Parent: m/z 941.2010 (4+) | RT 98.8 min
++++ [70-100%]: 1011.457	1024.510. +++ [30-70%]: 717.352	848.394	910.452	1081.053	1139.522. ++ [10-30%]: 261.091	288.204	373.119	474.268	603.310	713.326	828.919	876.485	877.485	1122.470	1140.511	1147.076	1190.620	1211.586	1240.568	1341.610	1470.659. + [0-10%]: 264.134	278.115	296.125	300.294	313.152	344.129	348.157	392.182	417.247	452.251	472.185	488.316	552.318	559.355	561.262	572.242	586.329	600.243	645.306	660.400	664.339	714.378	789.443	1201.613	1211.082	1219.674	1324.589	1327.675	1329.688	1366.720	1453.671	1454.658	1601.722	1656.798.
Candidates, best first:
1) FAEKEELMLVHSLEYIDLMETTQYMNEGELR [0.99]
Calculated monoisotopic mass: 3760.7674 Da
Precursor error: +2.0 ppm
Share of listed intensity explained: 73%
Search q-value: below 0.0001
Protein: Protein deacetylase HDAC6 (Hdac6, Q9Z2V5)
Residues: 134-164
Organism: Mus musculus
Order not fixed by the main ion series: F1-E3, K4-V10, S12-E14, I16-D17, L30-R31
Assigned peaks: 288.204 y2 +LR; 417.247 y3 +E; 474.268 y4 +G; 603.310 y5 +E; 717.352 y6 +N; 848.394 y7 +M; 1011.457 y8 +Y; 1139.522 y9 +Q; 1240.568 y10 +T; 1341.610 y11 +T; 1470.659 y12 +E; 348.157 b3 +FAE; 1190.620 b10; 1327.675 b11 +H; 664.339 b11²⁺; 828.919 b14²⁺ +SLE; 910.452 b15²⁺ +Y; 1024.510 b17²⁺ +ID; 1081.053 b18²⁺ +L; 1211.082 b20²⁺ +ME; 561.262 y9-H2O²⁺; 1324.589 y11-NH3; 261.091 internal ME; 392.182 internal YID; 1211.586 b20²⁺ M+1

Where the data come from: Material from Mus musculus was analysed. Sample details: material: nuclear extract; extract: GFP-trap immunoprecipitate. Proteins were digested with trypsin. Fragment spectra were generated by HCD and measured on Q Exactive HF-X.